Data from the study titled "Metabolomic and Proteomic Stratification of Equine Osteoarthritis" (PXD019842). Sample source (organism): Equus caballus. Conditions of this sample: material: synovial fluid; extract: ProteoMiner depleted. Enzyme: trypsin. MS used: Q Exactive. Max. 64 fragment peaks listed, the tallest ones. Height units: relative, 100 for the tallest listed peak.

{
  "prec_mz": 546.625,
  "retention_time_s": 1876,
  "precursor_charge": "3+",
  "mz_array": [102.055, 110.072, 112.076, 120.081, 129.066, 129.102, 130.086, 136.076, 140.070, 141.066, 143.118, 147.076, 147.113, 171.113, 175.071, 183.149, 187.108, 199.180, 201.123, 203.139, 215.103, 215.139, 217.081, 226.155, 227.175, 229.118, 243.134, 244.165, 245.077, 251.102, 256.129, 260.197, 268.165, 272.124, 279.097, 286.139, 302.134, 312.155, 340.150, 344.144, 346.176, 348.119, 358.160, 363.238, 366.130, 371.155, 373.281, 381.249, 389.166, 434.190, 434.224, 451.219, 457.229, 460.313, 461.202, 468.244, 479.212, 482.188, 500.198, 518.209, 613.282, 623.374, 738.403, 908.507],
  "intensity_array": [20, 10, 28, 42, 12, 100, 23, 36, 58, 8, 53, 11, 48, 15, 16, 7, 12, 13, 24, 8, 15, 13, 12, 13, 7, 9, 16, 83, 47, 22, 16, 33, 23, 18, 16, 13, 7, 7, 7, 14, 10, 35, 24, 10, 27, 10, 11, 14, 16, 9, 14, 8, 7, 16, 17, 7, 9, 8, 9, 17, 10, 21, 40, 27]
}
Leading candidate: SSVDELVGIDYSLLK [99%]
Mods: none | Theoretical neutral mass: 1636.8560 Da | Intensity explained: 47% | Bond coverage: 10 of 14 | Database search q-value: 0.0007 | From protein: Phospholipid transfer protein (PLTP, F7CR03) | Residues: 258-272 | Precursor neutral mass: 1636.853 Da | Residues the ladder does not order: V3-D4, L6-V7, G8-I9
Peak annotations: 147.113 -> y1; 260.197 -> y2; 373.281 -> y3; 460.313 -> y4; 623.374 -> y5; 738.403 -> y6; 908.507 -> y8; 175.071 -> b2; 389.166 -> b4; 518.209 -> b5; 129.102 -> y1-H2O; 130.086 -> y1-NH3; 256.129 -> b3-H2O; 371.155 -> b4-H2O; 500.198 -> b5-H2O; 613.282 -> b6-H2O; 147.076 -> a2; 286.139 -> int GID; 302.134 -> int SVD; 340.150 -> int DEL-H2O; 344.144 -> int VDE; 348.119 -> int DYS-H2O; 358.160 -> int DEL; 366.130 -> int DYS; 457.229 -> int VDEL; 479.212 -> int IDYS; 102.055 -> immonium E; 136.076 -> immonium Y